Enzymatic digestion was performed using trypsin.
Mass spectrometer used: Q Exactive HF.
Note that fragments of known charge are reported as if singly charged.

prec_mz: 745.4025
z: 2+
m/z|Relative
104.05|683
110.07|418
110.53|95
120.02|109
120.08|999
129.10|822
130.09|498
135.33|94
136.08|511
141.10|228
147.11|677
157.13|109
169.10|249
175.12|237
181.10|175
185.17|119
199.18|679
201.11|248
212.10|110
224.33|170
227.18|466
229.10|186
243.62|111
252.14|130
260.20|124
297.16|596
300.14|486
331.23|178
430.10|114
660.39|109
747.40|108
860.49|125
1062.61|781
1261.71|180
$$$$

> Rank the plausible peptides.
MPAQTTSLTVEALK (high)

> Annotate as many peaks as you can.
y1	147.11
y2	260.20
y3	331.23
y6	660.39
y10	1062.61
y12	1261.71
b2	229.10
b3	300.14
y1-H2O	129.10
y1-NH3	130.09
a2	201.11
internal-PAQ	297.16
Imm-M	104.05

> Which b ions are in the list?
b2 and b3.

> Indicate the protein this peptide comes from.
Glycogen [starch] synthase (SMACR_06646, A0A8S8ZZL8), residues 354 to 367.